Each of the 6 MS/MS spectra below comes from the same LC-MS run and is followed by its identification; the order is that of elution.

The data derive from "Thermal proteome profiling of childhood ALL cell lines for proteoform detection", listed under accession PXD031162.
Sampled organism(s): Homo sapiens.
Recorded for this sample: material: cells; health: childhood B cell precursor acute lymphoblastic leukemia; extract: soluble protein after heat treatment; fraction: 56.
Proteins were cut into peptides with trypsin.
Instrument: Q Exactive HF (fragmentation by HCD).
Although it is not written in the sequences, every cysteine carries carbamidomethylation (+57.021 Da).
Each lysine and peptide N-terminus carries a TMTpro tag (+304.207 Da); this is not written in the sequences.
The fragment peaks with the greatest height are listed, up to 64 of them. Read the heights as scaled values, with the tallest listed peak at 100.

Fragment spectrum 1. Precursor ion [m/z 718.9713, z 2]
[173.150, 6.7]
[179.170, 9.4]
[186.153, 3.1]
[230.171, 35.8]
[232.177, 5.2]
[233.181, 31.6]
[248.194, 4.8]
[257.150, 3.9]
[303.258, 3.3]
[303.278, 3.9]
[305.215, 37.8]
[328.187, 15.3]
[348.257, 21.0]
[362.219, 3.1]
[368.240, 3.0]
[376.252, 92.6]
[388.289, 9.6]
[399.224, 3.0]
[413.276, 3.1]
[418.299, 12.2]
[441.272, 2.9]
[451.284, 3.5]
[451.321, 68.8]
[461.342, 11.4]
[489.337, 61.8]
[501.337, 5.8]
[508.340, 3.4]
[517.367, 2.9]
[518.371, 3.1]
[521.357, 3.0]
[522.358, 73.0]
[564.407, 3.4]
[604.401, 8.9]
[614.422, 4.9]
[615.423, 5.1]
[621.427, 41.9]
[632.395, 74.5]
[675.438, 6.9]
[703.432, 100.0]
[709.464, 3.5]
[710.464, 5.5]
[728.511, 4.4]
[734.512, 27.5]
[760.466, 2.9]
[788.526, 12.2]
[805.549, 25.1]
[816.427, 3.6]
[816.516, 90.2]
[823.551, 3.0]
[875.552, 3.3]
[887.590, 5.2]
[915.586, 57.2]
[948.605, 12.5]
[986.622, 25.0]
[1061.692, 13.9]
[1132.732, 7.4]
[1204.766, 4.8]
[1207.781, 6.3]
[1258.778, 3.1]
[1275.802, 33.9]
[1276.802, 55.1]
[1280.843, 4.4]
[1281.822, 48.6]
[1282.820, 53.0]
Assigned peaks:
- 451.321: y1
- 522.358: y2
- 621.427: y3
- 734.512: y4
- 805.549: y5
- 948.605: y6
- 1061.692: y7
- 376.252: b1
- 489.337: b2
- 632.395: b3
- 703.432: b4
- 816.516: b5
- 915.586: b6
- 986.622: b7
- 788.526: y5-NH3
- 348.257: a1
- 461.342: a2
- 604.401: a3
- 675.438: a4
- 887.590: a6
- 710.464: parent-NH3²⁺
- 257.150: int(LE(+14.02))
- 328.187: int(LE(+14.02)A)
- 441.272: int(LE(+14.02)AL)
- 305.215: cleaved tag
Interpretation: ALE(+14.02)ALVAK (confidence 0.90)
Share of listed intensity explained: 69%; Backbone bonds with an ion: 7 of 7; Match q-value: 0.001; Organism: Homo sapiens

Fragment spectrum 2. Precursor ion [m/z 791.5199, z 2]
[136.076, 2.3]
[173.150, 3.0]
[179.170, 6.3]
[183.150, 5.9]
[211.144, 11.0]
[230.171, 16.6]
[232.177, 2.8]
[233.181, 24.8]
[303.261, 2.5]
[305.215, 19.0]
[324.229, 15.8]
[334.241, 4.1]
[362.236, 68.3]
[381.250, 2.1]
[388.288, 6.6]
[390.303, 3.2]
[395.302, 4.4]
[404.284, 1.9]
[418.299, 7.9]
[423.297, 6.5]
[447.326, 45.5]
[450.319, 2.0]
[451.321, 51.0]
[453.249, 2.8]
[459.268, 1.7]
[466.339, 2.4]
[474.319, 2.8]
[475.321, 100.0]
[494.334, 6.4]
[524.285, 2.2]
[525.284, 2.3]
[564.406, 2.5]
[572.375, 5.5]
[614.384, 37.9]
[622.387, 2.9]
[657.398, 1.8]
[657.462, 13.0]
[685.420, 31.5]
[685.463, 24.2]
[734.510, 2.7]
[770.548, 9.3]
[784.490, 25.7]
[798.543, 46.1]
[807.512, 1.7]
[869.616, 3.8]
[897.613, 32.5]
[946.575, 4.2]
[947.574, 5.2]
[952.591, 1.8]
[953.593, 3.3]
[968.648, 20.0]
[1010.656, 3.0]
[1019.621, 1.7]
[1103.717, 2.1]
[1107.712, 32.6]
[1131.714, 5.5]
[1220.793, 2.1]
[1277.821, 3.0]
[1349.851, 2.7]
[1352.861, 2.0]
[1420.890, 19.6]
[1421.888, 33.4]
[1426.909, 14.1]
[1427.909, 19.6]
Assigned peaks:
- 451.321: y1
- 614.384: y2
- 685.420: y3
- 784.490: y4
- 1010.656: y6
- 1107.712: y7
- 1220.793: y8
- 362.236: b1
- 475.321: b2
- 572.375: b3
- 685.463: b4
- 798.543: b5
- 897.613: b6
- 968.648: b7
- 1131.714: b8
- 334.241: a1
- 447.326: a2
- 657.462: a4
- 770.548: a5
- 869.616: a6
- 1103.717: a8
- 183.150: int(LP-CO)
- 211.144: int(LP)
- 324.229: int(LPL)
- 423.297: int(PLLV)
- 494.334: int(PLLVA)
- 657.398: int(PLLVAY)
- 136.076: Y immonium
- 305.215: cleaved tag
Interpretation: GLPLLVAYK (confidence 0.99)
Share of listed intensity explained: 74%; Backbone bonds with an ion: 8 of 8; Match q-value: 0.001; Organism: Homo sapiens

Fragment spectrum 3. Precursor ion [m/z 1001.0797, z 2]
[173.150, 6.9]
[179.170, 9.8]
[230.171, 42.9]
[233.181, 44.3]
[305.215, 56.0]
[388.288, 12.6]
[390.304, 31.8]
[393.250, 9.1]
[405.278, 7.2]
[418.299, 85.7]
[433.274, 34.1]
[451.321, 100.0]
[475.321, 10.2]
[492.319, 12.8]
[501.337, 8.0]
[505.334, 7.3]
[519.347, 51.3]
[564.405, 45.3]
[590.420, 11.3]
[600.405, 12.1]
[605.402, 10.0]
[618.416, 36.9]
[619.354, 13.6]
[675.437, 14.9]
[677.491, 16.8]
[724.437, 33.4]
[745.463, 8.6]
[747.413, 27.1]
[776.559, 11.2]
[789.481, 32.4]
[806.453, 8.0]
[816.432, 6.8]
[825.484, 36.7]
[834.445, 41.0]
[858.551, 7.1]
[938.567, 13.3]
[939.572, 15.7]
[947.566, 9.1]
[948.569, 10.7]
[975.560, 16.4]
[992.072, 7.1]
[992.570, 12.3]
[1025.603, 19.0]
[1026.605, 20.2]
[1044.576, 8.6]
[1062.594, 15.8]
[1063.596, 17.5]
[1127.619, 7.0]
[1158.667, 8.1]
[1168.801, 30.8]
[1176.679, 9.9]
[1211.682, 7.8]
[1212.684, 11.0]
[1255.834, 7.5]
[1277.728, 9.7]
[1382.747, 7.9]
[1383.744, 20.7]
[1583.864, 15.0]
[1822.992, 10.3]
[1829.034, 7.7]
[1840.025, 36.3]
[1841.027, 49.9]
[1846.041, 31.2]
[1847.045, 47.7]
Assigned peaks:
- 451.321: y1
- 564.405: y2
- 724.437: y3
- 825.484: y4
- 938.567: y5
- 1025.603: y6
- 1211.682: y7
- 1382.747: y9
- 418.299: b1
- 519.347: b2
- 618.416: b3
- 675.437: b4
- 789.481: b5
- 975.560: b6
- 1062.594: b7
- 501.337: b2-H2O
- 600.405: b3-H2O
- 1044.576: b7-H2O
- 390.304: a1
- 590.420: a3
- 947.566: a6
- 992.072: parent-NH3²⁺
- 305.215: cleaved tag
- 939.572: y5 13C
- 948.569: a6 13C
- 992.570: parent-NH3²⁺ 13C
- 1026.605: y6 13C
- 1063.596: b7 13C
- 1212.684: y7 13C
- 1383.744: y9 13C
Interpretation: LTVGNWSLTCLK isolated at M+1 (confidence 0.99)
Share of listed intensity explained: 55%; Backbone bonds with an ion: 11 of 11; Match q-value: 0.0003; Organism: Homo sapiens

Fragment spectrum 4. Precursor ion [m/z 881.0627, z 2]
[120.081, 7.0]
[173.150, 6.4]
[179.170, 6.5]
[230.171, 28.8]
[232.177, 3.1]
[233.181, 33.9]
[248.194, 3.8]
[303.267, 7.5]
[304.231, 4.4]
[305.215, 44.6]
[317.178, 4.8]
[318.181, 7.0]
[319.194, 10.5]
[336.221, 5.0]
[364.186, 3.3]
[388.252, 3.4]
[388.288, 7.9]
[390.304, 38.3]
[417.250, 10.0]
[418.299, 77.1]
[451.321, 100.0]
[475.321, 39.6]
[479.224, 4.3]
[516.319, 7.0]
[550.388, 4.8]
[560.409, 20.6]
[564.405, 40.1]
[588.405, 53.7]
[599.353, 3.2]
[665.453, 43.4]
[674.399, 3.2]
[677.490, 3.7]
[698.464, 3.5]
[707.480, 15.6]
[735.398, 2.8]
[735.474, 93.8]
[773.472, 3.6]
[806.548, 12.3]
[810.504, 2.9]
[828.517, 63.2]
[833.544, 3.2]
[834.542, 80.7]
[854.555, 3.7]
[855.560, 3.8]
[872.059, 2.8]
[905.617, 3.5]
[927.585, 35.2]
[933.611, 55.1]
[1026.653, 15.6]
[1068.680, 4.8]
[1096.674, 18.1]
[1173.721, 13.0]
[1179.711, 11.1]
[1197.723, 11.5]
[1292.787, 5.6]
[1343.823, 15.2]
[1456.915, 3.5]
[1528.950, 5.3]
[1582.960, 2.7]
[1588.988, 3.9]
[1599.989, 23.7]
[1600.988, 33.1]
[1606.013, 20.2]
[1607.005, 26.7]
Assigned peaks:
- 451.321: y1
- 564.405: y2
- 665.453: y3
- 828.517: y4
- 927.585: y5
- 1026.653: y6
- 1173.721: y7
- 1343.823: y9
- 418.299: b1
- 475.321: b2
- 588.405: b3
- 735.474: b4
- 834.542: b5
- 933.611: b6
- 1096.674: b7
- 1197.723: b8
- 810.504: y4-H2O
- 1179.711: b8-H2O
- 1292.787: b9-H2O
- 390.304: a1
- 560.409: a3
- 707.480: a4
- 806.548: a5
- 905.617: a6
- 1068.680: a7
- 872.059: parent-H2O²⁺
- 318.181: int(GLF)
- 364.186: int(VYT)
- 417.250: int(GLFV)
- 120.081: F immonium
- 305.215: cleaved tag
Interpretation: IGLFVVYTLK (confidence 0.99)
Share of listed intensity explained: 76%; Backbone bonds with an ion: 9 of 9; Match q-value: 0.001; Organism: Homo sapiens

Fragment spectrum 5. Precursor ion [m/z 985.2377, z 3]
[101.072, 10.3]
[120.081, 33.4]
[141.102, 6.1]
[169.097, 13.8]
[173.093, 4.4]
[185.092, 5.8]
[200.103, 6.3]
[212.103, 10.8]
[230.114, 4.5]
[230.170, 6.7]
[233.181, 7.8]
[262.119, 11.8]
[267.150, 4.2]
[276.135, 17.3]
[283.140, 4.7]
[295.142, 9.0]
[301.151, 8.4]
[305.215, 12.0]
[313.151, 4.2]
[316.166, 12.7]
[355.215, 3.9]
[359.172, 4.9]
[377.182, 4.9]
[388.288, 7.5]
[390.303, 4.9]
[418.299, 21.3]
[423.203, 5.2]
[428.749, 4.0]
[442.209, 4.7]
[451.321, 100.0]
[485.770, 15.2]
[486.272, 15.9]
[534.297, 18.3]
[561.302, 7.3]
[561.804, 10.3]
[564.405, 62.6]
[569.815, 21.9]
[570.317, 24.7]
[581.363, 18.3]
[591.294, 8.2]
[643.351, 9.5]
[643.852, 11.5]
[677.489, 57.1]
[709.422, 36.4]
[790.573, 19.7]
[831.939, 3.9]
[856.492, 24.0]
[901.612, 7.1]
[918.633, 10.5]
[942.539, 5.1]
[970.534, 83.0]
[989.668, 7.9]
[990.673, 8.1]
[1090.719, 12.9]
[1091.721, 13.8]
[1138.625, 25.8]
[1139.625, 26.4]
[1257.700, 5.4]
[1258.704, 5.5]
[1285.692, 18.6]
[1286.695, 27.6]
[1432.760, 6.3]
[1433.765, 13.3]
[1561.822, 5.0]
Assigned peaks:
- 451.321: y1
- 564.405: y2
- 677.489: y3
- 790.573: y4
- 918.633: y5
- 989.668: y6
- 1090.719: y7
- 418.299: b1
- 581.363: b2
- 709.422: b3
- 856.492: b4
- 970.534: b5
- 1138.625: b7
- 1285.692: b8
- 1432.760: b9
- 901.612: y5-NH3
- 1258.704: y19-H2O²⁺
- 390.303: a1
- 942.539: a5
- 1257.700: a8
- 141.102: int(PA-CO)
- 169.097: int(PA)
- 173.093: int(TA)
- 200.103: int(AQ)
- 212.103: int(NP)
- 230.114: int(QT)
- 262.119: int(FN)
- 267.150: int(FF-CO)
- 276.135: int(QF)
- 283.140: int(NPA)
- 295.142: int(FF)
- 301.151: int(TAQ)
- 316.166: int(PAF)
- 359.172: int(FNP)
- 377.182: int(FQT)
- 423.203: int(FFQ)
- 591.294: int(PAFFQ)
- 101.072: Q immonium
- 120.081: F immonium
- 305.215: cleaved tag
- 990.673: y6 13C
- 1091.721: y7 13C
- 1139.625: b7 13C
- 1286.695: b8 13C
- 1433.765: b9 13C
Interpretation: LYQFNPAFFQTTVTAQILLK isolated at M+2 (confidence 0.98)
Share of listed intensity explained: 81%; Backbone bonds with an ion: 15 of 19; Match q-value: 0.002; Organism: Homo sapiens

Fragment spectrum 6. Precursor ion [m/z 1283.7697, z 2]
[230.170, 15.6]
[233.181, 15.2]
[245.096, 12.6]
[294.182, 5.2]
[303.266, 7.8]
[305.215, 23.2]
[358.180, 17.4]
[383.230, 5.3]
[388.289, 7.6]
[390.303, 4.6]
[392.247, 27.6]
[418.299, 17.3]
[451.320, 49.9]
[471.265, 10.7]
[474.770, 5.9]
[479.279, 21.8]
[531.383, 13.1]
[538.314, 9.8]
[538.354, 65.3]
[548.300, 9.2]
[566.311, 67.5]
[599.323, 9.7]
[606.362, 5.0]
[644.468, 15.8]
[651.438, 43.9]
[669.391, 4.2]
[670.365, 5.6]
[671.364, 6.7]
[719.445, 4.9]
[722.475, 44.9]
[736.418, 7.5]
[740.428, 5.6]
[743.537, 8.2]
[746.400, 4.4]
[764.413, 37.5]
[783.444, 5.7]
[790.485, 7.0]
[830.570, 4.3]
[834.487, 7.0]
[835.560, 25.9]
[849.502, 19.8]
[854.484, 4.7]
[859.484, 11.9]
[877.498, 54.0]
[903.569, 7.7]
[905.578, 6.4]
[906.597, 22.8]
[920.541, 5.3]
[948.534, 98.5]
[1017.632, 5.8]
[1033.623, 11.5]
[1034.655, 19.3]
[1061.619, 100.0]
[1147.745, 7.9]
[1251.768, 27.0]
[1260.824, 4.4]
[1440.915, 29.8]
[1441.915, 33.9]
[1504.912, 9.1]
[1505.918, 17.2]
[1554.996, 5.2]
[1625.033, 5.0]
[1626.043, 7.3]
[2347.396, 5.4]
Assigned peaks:
- 451.320: y1
- 538.354: y2
- 651.438: y3
- 722.475: y4
- 835.560: y5
- 906.597: y6
- 1034.655: y7
- 1147.745: y8
- 1260.824: y9
- 1504.912: y11
- 392.247: b1
- 479.279: b2
- 566.311: b3
- 764.413: b5
- 877.498: b6
- 948.534: b7
- 1061.619: b8
- 1017.632: y7-NH3
- 1440.915: y11-CH4SO
- 1625.033: y13-CH4SO
- 548.300: b3-H2O
- 746.400: b5-H2O
- 859.484: b6-H2O
- 538.314: a3
- 736.418: a5
- 849.502: a6
- 920.541: a7
- 1033.623: a8
- 245.096: int(PM(+15.99))
- 358.180: int(LPM(+15.99))
- 383.230: int(PTIA)
- 471.265: int(LPM(+15.99)L)
- 599.323: int(PM(+15.99)LLQ)
- 670.365: int(PM(+15.99)LLQA)
- 305.215: cleaved tag
- 671.364: int(PM(+15.99)LLQA) 13C
- 1441.915: y11-CH4SO 13C
- 1505.918: y11 13C
- 1626.043: y13-CH4SO 13C
Interpretation: SSSPTIALPM(+15.99)LLQALALSK isolated at M+1 (confidence 0.99)
Share of listed intensity explained: 82%; Backbone bonds with an ion: 16 of 18; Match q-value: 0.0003; Organism: Homo sapiens